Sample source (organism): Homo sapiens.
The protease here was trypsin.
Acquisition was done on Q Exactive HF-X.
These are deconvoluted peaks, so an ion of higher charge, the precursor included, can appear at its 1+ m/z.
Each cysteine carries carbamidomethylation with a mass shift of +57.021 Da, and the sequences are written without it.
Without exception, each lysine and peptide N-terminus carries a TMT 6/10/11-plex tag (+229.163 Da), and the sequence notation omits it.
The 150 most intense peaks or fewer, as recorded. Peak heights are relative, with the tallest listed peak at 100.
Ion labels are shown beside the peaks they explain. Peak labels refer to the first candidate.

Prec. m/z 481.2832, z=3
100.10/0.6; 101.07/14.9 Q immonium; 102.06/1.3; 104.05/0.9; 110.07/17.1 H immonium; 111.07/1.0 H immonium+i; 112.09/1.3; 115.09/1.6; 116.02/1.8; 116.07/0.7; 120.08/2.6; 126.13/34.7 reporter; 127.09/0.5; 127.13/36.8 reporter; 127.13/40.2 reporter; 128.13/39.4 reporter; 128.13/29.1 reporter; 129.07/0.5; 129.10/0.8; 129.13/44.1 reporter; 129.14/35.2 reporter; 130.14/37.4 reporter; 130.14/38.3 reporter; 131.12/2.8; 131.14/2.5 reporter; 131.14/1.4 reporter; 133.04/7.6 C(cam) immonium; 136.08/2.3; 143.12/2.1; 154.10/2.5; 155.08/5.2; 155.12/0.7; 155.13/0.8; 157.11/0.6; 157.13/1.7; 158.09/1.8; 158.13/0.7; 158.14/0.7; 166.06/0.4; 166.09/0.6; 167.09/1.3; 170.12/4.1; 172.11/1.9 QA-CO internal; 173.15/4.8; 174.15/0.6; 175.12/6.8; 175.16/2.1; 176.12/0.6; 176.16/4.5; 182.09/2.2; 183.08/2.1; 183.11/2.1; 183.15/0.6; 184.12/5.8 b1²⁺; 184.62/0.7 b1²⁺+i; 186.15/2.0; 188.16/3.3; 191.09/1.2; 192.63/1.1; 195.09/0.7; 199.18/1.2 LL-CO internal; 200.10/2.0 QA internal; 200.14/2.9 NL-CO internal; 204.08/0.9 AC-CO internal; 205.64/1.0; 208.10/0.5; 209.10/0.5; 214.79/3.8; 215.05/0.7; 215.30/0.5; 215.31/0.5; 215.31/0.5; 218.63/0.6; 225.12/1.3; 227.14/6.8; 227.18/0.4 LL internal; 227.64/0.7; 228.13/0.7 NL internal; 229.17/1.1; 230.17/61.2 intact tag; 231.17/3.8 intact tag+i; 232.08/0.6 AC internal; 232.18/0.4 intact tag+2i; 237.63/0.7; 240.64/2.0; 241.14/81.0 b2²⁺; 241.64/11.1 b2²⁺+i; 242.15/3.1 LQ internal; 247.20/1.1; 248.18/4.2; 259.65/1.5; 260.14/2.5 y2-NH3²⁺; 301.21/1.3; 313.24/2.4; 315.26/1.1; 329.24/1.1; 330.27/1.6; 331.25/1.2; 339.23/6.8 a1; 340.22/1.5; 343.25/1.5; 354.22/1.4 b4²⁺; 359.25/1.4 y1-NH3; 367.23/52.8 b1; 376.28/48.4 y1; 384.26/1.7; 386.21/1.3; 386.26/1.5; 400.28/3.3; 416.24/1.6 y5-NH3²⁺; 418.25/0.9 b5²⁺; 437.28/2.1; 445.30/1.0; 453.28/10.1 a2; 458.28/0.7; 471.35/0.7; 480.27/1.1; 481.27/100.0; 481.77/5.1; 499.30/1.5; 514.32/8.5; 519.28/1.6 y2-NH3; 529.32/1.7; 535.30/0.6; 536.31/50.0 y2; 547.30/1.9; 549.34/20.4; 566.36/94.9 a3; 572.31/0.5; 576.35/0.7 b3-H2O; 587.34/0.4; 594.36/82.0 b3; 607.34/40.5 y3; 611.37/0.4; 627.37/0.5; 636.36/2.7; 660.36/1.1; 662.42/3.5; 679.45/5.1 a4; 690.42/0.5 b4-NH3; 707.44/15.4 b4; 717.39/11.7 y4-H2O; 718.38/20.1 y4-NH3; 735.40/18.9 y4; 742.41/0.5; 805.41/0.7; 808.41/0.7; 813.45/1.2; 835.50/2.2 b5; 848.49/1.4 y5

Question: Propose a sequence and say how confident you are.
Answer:
#1 HNLLQACK [high, 99%]

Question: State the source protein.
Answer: Structural maintenance of chromosomes protein 1A (SMC1A, Q14683), residues 927 to 934.